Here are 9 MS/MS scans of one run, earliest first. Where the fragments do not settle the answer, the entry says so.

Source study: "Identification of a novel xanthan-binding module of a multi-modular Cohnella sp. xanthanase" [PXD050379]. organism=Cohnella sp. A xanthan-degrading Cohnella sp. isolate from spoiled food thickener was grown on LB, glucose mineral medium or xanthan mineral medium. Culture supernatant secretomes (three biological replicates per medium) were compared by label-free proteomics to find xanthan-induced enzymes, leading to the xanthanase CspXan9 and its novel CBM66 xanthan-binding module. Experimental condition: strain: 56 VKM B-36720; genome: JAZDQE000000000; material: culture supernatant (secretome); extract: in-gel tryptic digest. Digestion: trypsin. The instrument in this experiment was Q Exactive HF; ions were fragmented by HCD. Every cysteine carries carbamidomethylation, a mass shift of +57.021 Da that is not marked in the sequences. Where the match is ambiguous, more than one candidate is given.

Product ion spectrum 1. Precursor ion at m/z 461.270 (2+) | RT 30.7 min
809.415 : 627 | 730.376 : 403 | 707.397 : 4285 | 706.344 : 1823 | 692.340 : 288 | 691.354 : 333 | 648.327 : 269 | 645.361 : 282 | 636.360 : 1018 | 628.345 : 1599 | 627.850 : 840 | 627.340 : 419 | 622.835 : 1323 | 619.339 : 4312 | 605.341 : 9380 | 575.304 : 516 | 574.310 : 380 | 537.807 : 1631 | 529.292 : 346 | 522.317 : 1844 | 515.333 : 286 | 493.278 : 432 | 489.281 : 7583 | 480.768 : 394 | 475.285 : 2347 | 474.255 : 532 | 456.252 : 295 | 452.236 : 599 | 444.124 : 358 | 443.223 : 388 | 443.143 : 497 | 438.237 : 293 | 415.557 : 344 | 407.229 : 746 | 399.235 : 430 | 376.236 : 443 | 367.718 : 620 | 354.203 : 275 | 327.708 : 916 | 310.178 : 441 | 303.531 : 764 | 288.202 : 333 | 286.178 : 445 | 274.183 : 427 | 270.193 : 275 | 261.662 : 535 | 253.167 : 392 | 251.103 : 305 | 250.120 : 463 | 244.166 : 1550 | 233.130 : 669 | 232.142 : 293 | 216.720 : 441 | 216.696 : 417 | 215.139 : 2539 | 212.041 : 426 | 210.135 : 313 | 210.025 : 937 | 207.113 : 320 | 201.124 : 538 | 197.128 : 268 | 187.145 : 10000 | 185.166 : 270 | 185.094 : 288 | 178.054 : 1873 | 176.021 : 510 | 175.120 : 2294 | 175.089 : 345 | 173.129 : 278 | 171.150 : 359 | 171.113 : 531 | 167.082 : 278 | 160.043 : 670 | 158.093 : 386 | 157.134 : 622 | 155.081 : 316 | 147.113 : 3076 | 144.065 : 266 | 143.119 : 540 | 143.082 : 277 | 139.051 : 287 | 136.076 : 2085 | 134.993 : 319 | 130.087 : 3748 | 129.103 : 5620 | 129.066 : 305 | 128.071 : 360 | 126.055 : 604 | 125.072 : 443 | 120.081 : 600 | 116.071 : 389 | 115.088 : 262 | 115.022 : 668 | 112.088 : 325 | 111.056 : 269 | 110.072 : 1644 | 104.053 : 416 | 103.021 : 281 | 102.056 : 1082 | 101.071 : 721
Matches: {"TIANPIHR": "35%"}
Annotated peaks: immonium H = 110.072, immonium R-NH3 = 112.088, y1-NH3 = 158.093, y1 = 175.120, a2 = 187.145, b2-H2O = 197.128, b2 = 215.139, y4++ = 261.662, b3 = 286.178, y6++ = 354.203, y4 = 522.317, y5-NH3 = 619.339, y5 = 636.360, y6 = 707.397

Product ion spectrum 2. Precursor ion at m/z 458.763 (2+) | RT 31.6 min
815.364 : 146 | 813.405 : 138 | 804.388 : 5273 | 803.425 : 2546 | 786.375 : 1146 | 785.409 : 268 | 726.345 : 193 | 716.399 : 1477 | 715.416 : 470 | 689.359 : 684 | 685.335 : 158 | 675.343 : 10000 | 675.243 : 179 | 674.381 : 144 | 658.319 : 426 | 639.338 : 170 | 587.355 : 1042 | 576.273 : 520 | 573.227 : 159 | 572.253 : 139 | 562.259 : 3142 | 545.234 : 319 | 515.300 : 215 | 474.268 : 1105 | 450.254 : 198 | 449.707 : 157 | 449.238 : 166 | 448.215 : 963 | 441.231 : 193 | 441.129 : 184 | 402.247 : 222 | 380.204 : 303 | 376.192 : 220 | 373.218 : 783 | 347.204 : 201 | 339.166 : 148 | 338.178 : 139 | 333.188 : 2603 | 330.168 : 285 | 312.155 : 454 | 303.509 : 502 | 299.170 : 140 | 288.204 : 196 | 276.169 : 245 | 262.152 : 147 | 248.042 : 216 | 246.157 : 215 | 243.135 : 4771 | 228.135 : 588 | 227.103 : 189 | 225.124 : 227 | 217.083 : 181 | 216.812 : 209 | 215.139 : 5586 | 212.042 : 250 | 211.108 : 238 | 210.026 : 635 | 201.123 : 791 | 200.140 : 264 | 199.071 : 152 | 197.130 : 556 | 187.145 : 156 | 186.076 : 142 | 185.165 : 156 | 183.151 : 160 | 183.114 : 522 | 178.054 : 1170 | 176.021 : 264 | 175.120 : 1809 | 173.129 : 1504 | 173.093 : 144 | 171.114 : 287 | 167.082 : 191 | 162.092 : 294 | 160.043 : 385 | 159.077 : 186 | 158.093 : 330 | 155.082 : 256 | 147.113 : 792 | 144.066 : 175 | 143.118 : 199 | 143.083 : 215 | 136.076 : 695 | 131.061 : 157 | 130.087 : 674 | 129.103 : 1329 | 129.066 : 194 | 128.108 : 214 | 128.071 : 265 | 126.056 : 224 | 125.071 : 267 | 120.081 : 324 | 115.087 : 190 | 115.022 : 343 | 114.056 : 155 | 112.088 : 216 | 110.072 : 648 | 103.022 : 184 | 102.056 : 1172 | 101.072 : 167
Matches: {"ISEITPTR": "98%"}
Order taken from the database: none
Annotated peaks: immonium E = 102.056, immonium R-NH3 = 112.088, y1-NH3 = 158.093, a2 = 173.129, y1 = 175.120, b2-H2O = 183.114, b2 = 201.123, y2 = 276.169, b3-H2O = 312.155, b3 = 330.168, y3 = 373.218, p-NH3++ = 450.254, y4 = 474.268, y5 = 587.355, y6 = 716.399, y7-H2O = 785.409, y7 = 803.425

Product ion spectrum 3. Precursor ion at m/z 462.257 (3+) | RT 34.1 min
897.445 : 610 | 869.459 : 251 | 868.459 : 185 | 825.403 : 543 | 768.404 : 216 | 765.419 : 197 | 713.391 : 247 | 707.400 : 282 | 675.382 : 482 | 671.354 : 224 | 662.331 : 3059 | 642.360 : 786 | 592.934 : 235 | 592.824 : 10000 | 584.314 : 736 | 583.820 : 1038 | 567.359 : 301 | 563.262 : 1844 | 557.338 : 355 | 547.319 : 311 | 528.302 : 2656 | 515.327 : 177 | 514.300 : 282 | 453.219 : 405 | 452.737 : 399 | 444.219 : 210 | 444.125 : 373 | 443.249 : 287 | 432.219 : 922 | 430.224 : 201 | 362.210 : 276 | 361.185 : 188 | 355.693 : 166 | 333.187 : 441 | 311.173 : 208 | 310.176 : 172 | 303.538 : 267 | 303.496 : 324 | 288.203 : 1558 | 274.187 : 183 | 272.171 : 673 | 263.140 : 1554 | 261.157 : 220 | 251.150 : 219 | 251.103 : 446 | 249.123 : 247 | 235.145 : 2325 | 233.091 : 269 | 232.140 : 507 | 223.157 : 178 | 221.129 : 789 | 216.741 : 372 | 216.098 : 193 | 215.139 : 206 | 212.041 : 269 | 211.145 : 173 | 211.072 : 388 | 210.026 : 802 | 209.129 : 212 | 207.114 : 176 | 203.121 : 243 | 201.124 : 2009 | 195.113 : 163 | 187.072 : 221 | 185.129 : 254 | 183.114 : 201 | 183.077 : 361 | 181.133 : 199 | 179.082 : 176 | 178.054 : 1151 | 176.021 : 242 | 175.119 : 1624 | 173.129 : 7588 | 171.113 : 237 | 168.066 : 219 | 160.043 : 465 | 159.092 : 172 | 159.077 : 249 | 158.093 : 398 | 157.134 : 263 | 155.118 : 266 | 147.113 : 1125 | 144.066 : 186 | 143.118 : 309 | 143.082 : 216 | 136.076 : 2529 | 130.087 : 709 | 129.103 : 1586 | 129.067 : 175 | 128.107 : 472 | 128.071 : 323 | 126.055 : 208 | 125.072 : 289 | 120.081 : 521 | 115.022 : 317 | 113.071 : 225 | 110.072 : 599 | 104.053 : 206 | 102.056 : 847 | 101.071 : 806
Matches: {"TVEGISRQPELR": "98%"}
Order taken from the database: T1-V2, G4-I5, S6-R7
Annotated peaks: immonium Q = 101.071, immonium E = 102.056, internal GI-CO = 143.118, y1-NH3 = 158.093, internal EG-CO = 159.077, internal GI = 171.113, a2 = 173.129, y1 = 175.119, b2-H2O = 183.114, internal EG = 187.072, b2 = 201.124, y3++ = 209.129, y2 = 288.203, y7++ = 443.249, y4 = 514.300, y9++ = 528.302, y10-H2O++ = 583.820, y10-NH3++ = 584.314, y10++ = 592.824, y5 = 642.360, y7-NH3 = 868.459

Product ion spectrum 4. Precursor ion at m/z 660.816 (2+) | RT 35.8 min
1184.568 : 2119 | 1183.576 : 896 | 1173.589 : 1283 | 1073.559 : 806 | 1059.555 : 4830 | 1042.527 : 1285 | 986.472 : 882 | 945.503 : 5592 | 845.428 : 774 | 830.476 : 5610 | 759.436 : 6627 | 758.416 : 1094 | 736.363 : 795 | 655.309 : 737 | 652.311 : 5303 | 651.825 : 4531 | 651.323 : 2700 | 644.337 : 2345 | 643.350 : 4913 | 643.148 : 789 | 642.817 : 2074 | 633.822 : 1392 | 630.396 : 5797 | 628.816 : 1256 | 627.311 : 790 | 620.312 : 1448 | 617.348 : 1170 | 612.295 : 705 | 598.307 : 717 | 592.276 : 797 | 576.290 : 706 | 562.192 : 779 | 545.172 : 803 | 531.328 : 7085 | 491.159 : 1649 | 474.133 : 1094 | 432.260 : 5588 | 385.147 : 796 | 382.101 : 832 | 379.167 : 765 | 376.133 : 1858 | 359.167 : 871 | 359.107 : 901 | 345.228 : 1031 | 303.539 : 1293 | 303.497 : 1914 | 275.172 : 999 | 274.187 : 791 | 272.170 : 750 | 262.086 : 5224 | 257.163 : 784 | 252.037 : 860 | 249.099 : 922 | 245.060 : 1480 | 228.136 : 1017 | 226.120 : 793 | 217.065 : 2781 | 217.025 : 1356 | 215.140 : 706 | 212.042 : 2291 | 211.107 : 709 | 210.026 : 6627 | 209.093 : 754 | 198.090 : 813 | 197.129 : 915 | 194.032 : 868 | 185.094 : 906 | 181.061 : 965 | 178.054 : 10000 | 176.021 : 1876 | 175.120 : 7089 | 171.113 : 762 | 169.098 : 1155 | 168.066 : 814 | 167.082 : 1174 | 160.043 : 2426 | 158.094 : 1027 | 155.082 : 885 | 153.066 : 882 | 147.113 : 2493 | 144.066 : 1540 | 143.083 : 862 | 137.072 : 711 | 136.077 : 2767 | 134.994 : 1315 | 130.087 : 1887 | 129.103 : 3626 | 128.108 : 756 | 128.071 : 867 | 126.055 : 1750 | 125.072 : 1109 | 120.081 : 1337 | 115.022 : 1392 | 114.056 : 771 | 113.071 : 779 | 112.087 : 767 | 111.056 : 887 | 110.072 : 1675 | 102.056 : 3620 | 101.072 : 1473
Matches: {"M(+15.99)DNDAQVVSAVR": "70%", "M(+15.99)NDDAQVVSAVR": "20%"}
These differ by one swap of neighbours.
Annotated peaks, taking the likeliest candidate: immonium Q = 101.072, immonium R-NH3 = 112.087, y1-NH3 = 158.094, y1 = 175.120, b2-H2O = 245.060, y2-NH3 = 257.163, y2 = 274.187, y3 = 345.228, b3-H2O = 359.107, y4 = 432.260, b4-H2O = 474.133, y5 = 531.328, b5-H2O = 545.172, p-CH4SO++ = 628.816, y6 = 630.396, p-NH3++ = 652.311, y11 = 1173.589

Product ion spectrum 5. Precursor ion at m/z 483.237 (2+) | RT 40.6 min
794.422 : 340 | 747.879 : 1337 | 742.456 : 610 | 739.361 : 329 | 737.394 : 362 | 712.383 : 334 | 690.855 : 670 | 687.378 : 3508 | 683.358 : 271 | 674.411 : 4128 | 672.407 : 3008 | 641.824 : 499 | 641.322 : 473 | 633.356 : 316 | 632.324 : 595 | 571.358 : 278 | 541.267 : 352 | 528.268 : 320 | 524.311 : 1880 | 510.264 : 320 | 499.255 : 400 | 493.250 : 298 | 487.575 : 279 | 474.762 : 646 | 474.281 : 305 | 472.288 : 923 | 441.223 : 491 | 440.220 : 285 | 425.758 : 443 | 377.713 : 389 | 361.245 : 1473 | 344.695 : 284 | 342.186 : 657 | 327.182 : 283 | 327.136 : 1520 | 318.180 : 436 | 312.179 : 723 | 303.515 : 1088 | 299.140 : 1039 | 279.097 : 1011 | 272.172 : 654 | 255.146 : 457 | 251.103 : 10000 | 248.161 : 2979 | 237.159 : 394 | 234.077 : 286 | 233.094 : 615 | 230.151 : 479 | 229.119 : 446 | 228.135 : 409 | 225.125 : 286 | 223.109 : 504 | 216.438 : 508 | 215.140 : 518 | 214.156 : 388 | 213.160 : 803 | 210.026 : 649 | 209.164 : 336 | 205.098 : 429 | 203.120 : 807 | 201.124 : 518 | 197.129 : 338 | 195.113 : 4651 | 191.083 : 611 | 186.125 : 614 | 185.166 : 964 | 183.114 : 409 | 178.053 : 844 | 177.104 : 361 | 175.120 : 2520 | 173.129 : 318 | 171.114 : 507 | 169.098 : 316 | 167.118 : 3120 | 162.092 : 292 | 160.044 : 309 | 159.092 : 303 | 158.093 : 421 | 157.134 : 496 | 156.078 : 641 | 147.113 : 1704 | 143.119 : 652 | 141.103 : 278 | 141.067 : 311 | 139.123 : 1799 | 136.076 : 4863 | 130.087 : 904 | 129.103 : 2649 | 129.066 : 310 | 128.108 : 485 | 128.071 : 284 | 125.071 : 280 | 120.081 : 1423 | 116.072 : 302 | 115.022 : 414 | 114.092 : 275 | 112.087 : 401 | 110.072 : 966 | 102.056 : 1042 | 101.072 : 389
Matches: {"DYYYITK": "85%"}
Order taken from the database: D1-Y2
Annotated peaks: y1-H2O = 129.103, y1-NH3 = 130.087, immonium Y = 136.076, y1 = 147.113, y2-H2O = 230.151, y2 = 248.161, a2 = 251.103, b2 = 279.097, y3 = 361.245, internal YYI = 440.220, y4 = 524.311, internal YYIT = 541.267, y5 = 687.378

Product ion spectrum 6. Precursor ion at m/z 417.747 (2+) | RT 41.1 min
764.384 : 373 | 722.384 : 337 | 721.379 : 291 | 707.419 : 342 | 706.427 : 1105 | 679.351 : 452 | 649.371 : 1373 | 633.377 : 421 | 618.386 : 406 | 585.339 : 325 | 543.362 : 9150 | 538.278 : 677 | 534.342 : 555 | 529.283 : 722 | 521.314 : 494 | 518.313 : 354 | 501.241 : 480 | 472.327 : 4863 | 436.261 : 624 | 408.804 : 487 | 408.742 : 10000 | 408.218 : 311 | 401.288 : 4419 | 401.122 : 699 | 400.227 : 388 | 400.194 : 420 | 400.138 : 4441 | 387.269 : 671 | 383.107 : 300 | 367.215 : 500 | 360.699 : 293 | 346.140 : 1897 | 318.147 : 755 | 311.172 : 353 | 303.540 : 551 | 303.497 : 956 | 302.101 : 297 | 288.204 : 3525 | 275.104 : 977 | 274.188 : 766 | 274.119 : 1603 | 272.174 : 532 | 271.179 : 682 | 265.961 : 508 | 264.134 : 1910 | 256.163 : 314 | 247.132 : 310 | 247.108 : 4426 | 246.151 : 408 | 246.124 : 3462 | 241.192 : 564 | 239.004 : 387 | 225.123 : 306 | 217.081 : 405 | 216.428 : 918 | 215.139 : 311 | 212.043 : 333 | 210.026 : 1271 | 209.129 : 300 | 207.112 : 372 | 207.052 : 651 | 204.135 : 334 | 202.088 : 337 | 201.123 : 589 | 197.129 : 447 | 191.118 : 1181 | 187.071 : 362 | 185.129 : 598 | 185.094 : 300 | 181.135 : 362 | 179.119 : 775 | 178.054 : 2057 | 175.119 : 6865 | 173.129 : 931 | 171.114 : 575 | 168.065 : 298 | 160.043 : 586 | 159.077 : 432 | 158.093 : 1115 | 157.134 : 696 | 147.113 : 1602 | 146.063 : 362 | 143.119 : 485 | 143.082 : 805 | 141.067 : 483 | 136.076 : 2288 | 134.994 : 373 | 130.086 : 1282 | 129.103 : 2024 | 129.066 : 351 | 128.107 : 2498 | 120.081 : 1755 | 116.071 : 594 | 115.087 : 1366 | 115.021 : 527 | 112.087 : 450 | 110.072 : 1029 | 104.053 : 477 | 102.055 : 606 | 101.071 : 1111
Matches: {"QYAALLR": "98%"}
Order taken from the database: none
Annotated peaks: a1 = 101.071, immonium R-NH3 = 112.087, internal AA-CO = 115.087, immonium Y = 136.076, internal AA = 143.082, internal AL-CO = 157.134, y1-NH3 = 158.093, y1 = 175.119, internal AL = 185.129, a2 = 264.134, y2-NH3 = 271.179, b2-H2O = 274.119, b2-NH3 = 275.104, y2 = 288.204, b3-NH3 = 346.140, y3 = 401.288, p-H2O++ = 408.742, y4 = 472.327, b5-H2O = 529.283, y5 = 543.362, y6 = 706.427

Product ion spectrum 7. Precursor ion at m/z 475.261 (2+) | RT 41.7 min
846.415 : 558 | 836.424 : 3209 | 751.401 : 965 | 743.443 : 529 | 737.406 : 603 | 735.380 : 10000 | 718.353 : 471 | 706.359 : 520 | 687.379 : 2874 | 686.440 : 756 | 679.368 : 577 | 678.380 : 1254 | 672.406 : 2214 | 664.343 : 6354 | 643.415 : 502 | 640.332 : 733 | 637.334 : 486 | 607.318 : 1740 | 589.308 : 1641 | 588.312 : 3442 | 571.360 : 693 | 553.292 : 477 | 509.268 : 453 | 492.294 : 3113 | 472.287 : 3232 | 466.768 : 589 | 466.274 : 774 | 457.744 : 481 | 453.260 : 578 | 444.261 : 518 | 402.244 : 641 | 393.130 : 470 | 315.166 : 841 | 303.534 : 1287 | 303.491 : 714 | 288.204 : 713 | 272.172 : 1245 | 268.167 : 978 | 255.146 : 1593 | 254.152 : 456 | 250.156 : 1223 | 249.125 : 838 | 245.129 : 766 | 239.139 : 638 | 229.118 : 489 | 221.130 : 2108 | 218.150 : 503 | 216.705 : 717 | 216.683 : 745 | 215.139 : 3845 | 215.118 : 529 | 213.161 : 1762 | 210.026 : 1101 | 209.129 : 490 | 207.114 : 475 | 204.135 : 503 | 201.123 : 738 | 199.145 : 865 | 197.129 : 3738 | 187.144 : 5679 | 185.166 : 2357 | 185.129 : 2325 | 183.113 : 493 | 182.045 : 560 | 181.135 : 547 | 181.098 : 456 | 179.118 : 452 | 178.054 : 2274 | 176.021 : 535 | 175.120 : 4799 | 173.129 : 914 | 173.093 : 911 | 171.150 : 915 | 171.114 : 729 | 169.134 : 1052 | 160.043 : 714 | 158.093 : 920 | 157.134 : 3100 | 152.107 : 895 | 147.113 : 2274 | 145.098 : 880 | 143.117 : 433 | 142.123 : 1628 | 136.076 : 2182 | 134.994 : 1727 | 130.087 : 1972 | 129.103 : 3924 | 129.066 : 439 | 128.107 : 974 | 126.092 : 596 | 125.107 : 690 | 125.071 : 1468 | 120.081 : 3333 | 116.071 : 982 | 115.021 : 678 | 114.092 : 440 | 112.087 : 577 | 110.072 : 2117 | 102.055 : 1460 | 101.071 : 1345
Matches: no confident match

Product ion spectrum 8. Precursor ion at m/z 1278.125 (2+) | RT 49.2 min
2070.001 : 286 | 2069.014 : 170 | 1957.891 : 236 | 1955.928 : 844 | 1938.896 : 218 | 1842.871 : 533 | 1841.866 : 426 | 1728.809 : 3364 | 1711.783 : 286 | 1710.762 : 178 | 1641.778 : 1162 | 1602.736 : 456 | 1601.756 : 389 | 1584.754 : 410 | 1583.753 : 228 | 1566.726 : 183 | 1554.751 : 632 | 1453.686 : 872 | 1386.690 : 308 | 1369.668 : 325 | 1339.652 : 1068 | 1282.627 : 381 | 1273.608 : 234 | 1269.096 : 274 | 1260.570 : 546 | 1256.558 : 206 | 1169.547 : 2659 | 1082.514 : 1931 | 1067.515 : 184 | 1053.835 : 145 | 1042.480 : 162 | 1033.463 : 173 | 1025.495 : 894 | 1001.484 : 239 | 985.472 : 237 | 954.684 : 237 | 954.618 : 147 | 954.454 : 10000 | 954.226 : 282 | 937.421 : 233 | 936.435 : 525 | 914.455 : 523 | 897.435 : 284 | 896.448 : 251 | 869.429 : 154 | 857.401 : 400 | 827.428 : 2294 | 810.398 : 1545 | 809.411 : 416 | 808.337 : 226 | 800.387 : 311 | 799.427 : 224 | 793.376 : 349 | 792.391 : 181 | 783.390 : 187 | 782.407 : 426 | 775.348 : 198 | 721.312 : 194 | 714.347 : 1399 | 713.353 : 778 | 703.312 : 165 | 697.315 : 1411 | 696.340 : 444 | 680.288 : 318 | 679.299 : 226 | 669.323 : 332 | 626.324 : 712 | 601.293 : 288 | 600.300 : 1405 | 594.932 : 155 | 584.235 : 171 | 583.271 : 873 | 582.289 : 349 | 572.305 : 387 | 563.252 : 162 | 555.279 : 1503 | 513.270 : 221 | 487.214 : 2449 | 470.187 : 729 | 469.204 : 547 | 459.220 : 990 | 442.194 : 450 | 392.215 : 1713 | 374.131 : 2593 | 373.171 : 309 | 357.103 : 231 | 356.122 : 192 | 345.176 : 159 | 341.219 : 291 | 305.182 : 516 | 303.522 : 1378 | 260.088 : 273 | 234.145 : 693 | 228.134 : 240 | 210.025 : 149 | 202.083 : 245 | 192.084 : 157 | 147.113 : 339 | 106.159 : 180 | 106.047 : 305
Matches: unidentified

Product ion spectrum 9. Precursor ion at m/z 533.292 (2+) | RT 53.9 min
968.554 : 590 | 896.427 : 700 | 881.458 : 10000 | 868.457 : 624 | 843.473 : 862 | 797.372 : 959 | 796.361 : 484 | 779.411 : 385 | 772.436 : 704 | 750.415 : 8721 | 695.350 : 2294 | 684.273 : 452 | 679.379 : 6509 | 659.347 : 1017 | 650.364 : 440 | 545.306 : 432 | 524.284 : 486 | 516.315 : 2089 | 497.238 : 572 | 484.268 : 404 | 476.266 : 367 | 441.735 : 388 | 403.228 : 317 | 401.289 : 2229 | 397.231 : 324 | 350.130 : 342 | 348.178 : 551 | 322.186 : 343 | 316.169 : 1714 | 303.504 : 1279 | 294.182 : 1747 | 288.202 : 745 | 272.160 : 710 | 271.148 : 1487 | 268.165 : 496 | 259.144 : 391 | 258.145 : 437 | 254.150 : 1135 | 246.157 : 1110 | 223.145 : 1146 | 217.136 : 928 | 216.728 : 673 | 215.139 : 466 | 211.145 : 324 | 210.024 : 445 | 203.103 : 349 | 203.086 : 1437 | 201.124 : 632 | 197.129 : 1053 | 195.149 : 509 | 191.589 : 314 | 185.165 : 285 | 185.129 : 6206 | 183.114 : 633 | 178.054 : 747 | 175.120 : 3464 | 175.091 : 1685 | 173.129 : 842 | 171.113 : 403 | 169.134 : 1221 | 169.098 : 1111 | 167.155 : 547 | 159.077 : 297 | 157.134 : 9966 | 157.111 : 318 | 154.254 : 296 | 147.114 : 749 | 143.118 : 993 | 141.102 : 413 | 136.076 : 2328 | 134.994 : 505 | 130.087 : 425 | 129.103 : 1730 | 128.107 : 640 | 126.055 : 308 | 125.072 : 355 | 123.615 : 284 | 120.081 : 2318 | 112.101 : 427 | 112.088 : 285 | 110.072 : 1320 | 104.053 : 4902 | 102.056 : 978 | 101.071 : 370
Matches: {"ALMAYDLIR": "98%"}
Order taken from the database: A1-L2
Annotated peaks: immonium M = 104.053, immonium R-NH3 = 112.088, immonium Y = 136.076, a2 = 157.134, internal MA-CO = 175.091, y1 = 175.120, b2 = 185.129, internal MA = 203.086, y2 = 288.202, b3 = 316.169, y3 = 401.289, y4 = 516.315, p-H2O++ = 524.284, y5 = 679.379, y6 = 750.415, y7 = 881.458